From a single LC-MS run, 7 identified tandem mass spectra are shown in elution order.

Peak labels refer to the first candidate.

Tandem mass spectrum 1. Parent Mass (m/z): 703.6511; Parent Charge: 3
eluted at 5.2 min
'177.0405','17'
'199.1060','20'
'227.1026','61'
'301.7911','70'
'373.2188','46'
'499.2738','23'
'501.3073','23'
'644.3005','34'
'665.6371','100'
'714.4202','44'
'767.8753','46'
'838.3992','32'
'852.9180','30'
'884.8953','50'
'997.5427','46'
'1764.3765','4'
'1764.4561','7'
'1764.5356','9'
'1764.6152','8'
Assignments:
m/z 373.2188: y3 +PTR
m/z 501.3073: y4 +K
m/z 714.4202: y6 +NV
m/z 997.5427: y9 +GPE
m/z 499.2738: y9++
m/z 767.8753: y15++
m/z 884.8953: y17++ +SM(ox)
m/z 665.6371: y19+++ +PE
m/z 199.1060: int(PT)
m/z 227.1026: int(PE)
Assignment: GGPESM(ox)GGNHGDGPENVKPTR
Posterior probability: 0.90
Mods: oxidation on M6
Chemical formula: C84H133N29O33S
Mass error: -1.3 ppm
Matched intensity: 68%
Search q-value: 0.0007
Organism: Sordaria macrospora
Measured neutral mass: 2107.931 Da

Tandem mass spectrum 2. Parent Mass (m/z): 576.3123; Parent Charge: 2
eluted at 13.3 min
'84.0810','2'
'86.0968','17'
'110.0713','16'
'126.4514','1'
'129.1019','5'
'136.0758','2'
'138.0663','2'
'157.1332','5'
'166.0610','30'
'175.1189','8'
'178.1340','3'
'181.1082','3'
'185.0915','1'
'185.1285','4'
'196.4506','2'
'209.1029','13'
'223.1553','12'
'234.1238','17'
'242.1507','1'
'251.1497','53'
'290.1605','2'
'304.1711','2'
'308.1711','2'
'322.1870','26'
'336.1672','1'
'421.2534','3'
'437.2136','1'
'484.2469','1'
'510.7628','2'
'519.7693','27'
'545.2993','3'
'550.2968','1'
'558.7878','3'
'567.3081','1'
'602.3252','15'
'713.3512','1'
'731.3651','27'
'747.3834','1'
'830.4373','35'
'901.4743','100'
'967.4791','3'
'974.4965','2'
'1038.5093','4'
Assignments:
m/z 175.1189: y1 +R
m/z 545.2993: y5
m/z 602.3252: y6 +G
m/z 731.3651: y7 +E
m/z 830.4373: y8 +V
m/z 901.4743: y9 +A
m/z 519.7693: y10++ +H
m/z 251.1497: b2 +IH
m/z 322.1870: b3 +A
m/z 421.2534: b4 +V
m/z 550.2968: b5 +E
m/z 713.3512: y7-H2O
m/z 510.7628: y10-H2O++
m/z 223.1553: a2
m/z 567.3081: precursor-H2O++
m/z 157.1332: int(LA-CO)
m/z 181.1082: int(HA-CO)
m/z 185.1285: int(LA)
m/z 209.1029: int(HA)
m/z 242.1507: int(GLA)
m/z 308.1711: int(HAV)
m/z 437.2136: int(HAVE)
m/z 86.0968: Imm-L/I
m/z 110.0713: Imm-H
Assignment: IHAVEGGLAER
Posterior probability: 0.99
Mods: none
Chemical formula: C49H82N16O16
Mass error: +0.5 ppm
Matched intensity: 82%
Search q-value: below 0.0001
Organism: Sordaria macrospora
Measured neutral mass: 1150.610 Da

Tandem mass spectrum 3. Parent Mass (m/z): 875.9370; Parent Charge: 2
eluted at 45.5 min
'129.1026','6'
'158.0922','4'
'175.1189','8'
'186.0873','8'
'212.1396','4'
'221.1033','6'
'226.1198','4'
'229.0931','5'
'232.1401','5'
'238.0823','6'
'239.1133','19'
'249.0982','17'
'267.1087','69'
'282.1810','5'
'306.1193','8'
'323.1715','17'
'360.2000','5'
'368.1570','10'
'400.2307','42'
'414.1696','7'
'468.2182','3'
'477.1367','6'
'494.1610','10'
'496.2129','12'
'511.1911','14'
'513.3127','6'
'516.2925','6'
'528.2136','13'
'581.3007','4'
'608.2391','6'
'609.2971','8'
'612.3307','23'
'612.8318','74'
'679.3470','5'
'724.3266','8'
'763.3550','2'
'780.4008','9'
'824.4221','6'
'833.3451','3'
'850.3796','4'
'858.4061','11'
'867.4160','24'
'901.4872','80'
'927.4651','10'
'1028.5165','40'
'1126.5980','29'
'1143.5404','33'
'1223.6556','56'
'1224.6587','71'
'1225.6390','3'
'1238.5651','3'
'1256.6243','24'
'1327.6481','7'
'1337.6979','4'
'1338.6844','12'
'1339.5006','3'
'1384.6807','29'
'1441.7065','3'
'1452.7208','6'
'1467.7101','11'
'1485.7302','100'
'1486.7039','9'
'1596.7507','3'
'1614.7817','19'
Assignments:
m/z 175.1189: y1 +R
m/z 232.1401: y2 +G
m/z 400.2307: y4 +PA
m/z 513.3127: y5 +L
m/z 901.4872: y9
m/z 1126.5980: y11 +PQ
m/z 1223.6556: y12 +P
m/z 612.3307: y12++
m/z 1337.6979: y13 +N
m/z 186.0873: b2 +NA
m/z 414.1696: b4 +NN
m/z 528.2136: b5 +N
m/z 850.3796: b8 +PPQ
m/z 1238.5651: b12
m/z 511.1911: b5-NH3
m/z 608.2391: b6-NH3
m/z 833.3451: b8-NH3
m/z 158.0922: a2
m/z 867.4160: precursor-NH3++
m/z 226.1198: int(PAG)
m/z 282.1810: int(LPA)
m/z 323.1715: int(PPQ)
m/z 1224.6587: y12 isotope
Assignment: NANNNPPQPGSFLPAGR
Posterior probability: 0.99
Mods: none
Chemical formula: C75H115N25O24
Mass error: +2.7 ppm
Matched intensity: 41%
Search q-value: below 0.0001
Organism: Sordaria macrospora
Measured neutral mass: 1749.859 Da
Another precursor seems to contribute: HETGAIDTFTYGVANR, charge 2, m/z 876.42; its peaks: b2 267.1087, y3 360.2000, b3 368.1570, b5 496.2129, y5 516.2925, b6 609.2971, y6 679.3470, b7 724.3266, y7 780.4008, y8 927.4651, y9 1028.5165, y10 1143.5404, y11 1256.6243, y13 1384.6807, y14 1485.7302, y15 1614.7817

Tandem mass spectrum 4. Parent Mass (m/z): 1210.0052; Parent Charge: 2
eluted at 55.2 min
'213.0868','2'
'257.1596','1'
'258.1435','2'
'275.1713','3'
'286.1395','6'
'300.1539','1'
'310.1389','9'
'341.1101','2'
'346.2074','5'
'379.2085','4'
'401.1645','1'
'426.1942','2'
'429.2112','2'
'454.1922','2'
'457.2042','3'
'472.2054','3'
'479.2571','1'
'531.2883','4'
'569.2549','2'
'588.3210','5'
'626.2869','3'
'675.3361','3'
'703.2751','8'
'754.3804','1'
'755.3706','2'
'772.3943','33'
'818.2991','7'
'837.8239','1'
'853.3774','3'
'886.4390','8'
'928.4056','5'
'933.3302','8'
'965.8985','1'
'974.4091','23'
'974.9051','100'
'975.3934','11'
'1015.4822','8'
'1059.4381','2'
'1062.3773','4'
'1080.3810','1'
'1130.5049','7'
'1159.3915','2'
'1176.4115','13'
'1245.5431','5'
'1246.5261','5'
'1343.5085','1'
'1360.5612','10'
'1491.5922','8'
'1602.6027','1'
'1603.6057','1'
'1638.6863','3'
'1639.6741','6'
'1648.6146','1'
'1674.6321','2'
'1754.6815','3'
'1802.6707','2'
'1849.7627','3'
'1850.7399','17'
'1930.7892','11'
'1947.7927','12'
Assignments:
m/z 275.1713: y2 +QK
m/z 346.2074: y3 +A
m/z 531.2883: y5 +GQ
m/z 588.3210: y6 +G
m/z 675.3361: y7 +S
m/z 772.3943: y8 +P
m/z 886.4390: y9 +N
m/z 1015.4822: y10 +E
m/z 1130.5049: y11 +D
m/z 1245.5431: y12 +D
m/z 1360.5612: y13 +D
m/z 1491.5922: y14 +M
m/z 1638.6863: y15 +F
m/z 1850.7399: y17 +PD
m/z 1947.7927: y18 +P
m/z 974.4091: y18++
m/z 300.1539: b3 +ADL
m/z 472.2054: b5 +GD
m/z 569.2549: b6 +P
m/z 928.4056: b9 +PDF
m/z 1059.4381: b10 +M
m/z 257.1596: y2-H2O
m/z 258.1435: y2-NH3
m/z 754.3804: y8-H2O
m/z 755.3706: y8-NH3
m/z 1343.5085: y13-NH3
m/z 1930.7892: y18-NH3
m/z 965.8985: y18-NH3++
m/z 454.1922: b5-H2O
m/z 213.0868: int(DP)
m/z 286.1395: int(DLG)
m/z 310.1389: int(DPP)
m/z 401.1645: int(DLGD)
m/z 703.2751: int(PPDFMD)
Assignment: ADLGDPPDFMDDDENPSGGQAQK
Posterior probability: 0.99
Mods: none
Chemical formula: C99H147N27O42S
Mass error: +1.7 ppm
Matched intensity: 53%
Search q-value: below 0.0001
Organism: Sordaria macrospora
Measured neutral mass: 2417.996 Da

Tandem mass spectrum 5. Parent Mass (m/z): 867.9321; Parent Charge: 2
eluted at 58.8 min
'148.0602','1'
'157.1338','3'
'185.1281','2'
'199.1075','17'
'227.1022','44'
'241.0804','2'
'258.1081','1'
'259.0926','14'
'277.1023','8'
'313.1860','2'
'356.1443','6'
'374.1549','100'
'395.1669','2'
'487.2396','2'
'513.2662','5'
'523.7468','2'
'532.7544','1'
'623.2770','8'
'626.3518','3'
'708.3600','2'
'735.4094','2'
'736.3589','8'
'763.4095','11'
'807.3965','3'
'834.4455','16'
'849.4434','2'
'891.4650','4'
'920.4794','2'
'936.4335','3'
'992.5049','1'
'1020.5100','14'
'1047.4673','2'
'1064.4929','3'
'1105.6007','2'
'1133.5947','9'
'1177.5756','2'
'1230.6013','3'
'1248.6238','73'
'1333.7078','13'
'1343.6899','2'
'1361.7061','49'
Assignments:
m/z 148.0602: y1 +E
m/z 277.1023: y2 +E
m/z 374.1549: y3 +P
m/z 487.2396: y4 +I
m/z 185.1281: b2 +AI
m/z 313.1860: b3 +Q
m/z 513.2662: b5 +EA
m/z 626.3518: b6 +I
m/z 763.4095: b7 +H
m/z 834.4455: b8 +A
m/z 891.4650: b9 +G
m/z 1020.5100: b10 +E
m/z 1133.5947: b11 +I
m/z 1248.6238: b12 +D
m/z 1361.7061: b13 +I
m/z 259.0926: y2-H2O
m/z 356.1443: y3-H2O
m/z 1230.6013: b12-H2O
m/z 1343.6899: b13-H2O
m/z 157.1338: a2
m/z 735.4094: a7
m/z 1105.6007: a11
m/z 1333.7078: a13
m/z 199.1075: int(PE-CO)
m/z 227.1022: int(PE)
m/z 258.1081: int(QE)
m/z 395.1669: int(HAGE)
Assignment: AIQEAIHAGEIDIPEE
Posterior probability: 0.99
Mods: none
Chemical formula: C75H119N19O28
Mass error: +1.4 ppm
Matched intensity: 91%
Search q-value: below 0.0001
Organism: Sordaria macrospora
Measured neutral mass: 1733.850 Da

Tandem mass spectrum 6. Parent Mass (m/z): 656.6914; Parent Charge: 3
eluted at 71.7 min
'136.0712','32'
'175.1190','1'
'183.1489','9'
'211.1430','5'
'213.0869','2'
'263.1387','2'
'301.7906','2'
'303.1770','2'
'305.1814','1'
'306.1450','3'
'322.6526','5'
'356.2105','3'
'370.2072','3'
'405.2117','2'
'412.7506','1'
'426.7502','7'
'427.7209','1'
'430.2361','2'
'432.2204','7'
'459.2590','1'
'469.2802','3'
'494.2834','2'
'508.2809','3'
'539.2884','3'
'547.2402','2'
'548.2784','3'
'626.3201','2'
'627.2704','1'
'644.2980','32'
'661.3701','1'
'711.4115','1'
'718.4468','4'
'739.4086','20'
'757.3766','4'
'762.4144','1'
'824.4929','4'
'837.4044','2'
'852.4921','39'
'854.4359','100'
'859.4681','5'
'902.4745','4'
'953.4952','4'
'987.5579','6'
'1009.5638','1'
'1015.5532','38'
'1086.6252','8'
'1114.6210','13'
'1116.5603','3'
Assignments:
m/z 175.1190: y1 +R
m/z 303.1770: y3 +AG
m/z 432.2204: y4 +E
m/z 547.2402: y5 +D
m/z 644.2980: y6 +P
m/z 322.6526: y6++
m/z 757.3766: y7 +L
m/z 854.4359: y8 +P
m/z 427.7209: y8++
m/z 953.4952: y9 +V
m/z 1116.5603: y10 +Y
m/z 539.2884: b5
m/z 626.3201: b6 +S
m/z 739.4086: b7 +L
m/z 370.2072: b7++
m/z 852.4921: b8 +I
m/z 426.7502: b8++
m/z 1015.5532: b9 +Y
m/z 508.2809: b9++
m/z 1114.6210: b10 +V
m/z 711.4115: b13++ +PLP
m/z 627.2704: y6-NH3
m/z 837.4044: y8-NH3
m/z 824.4929: a8
m/z 987.5579: a9
m/z 1086.6252: a10
m/z 183.1489: int(PL-CO)
m/z 211.1430: int(PL)
m/z 213.0869: int(PD)
m/z 263.1387: int(YV)
Assignment: PGRLDSLIYVPLPDEAGR
Posterior probability: 0.90
Mods: none
Chemical formula: C88H142N24O27
Mass error: +2.4 ppm
Matched intensity: 82%
Measured neutral mass: 1967.052 Da

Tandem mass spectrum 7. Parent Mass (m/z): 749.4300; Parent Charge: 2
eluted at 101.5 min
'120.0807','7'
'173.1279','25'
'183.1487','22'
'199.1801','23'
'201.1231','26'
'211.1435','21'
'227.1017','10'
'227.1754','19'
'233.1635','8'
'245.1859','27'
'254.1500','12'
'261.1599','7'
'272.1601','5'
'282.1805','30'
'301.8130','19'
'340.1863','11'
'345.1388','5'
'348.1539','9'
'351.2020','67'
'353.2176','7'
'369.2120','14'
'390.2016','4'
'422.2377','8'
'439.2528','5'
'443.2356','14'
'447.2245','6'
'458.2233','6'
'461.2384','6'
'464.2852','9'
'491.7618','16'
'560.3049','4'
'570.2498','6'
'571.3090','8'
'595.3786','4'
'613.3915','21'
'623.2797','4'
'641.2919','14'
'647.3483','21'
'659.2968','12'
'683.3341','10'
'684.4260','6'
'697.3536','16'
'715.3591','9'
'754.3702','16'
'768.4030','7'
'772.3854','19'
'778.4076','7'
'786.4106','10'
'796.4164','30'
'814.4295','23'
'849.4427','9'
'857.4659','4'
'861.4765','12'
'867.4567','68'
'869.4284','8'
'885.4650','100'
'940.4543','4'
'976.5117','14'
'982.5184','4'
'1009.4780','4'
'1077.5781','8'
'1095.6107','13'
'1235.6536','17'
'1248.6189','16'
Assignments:
m/z 245.1859: y2 +LL
m/z 613.3915: y6
m/z 684.4260: y7 +A
m/z 227.1754: b2 +IL
m/z 571.3090: b6
m/z 715.3591: b8 +GS
m/z 814.4295: b9 +V
m/z 885.4650: b10 +A
m/z 982.5184: b11 +P
m/z 1095.6107: b12 +L
m/z 595.3786: y6-H2O
m/z 697.3536: b8-H2O
m/z 796.4164: b9-H2O
m/z 867.4567: b10-H2O
m/z 1235.6536: b14-H2O
m/z 199.1801: a2
m/z 857.4659: a10
m/z 173.1279: int(SL-CO)
m/z 183.1487: int(PL-CO)
m/z 201.1231: int(SL)
m/z 211.1435: int(PL)
m/z 254.1500: int(LTG-H2O)
m/z 272.1601: int(LTG)
m/z 282.1805: int(APL)
m/z 345.1388: int(TGGE)
m/z 353.2176: int(APLA)
m/z 369.2120: int(PLAS)
Assignment: ILTGGEGSVAPLASLL
Posterior probability: 0.99
Mods: none
Chemical formula: C67H116N16O22
Mass error: +0.3 ppm
Matched intensity: 57%
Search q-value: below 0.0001
Organism: Sordaria macrospora
Measured neutral mass: 1496.845 Da
Another precursor seems to contribute: IFEAVPELVGGSADLTGSNLTR, charge 3, m/z 749.40; its peaks: b2 261.1599, b3 390.2016, b4 461.2384, b5 560.3049, y6 647.3483, y8 861.4765, y13 1248.6189

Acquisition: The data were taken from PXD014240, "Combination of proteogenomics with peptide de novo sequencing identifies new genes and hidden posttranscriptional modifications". This sample is of Sordaria macrospora origin. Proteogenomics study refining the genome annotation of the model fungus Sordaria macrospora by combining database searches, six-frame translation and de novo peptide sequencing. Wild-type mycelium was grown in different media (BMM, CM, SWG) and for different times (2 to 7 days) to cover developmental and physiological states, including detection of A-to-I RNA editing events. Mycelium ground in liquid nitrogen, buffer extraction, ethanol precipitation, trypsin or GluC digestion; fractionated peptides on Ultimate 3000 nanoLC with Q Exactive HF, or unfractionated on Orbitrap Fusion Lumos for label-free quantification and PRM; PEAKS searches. The sample: strain: R19027 (wild type); genotype: wild type; genome: PRJNA391581; material: mycelium; time: 7 days; medium: BMM liquid medium; method: trypsin digestion, pH 8. Digestion protease: trypsin.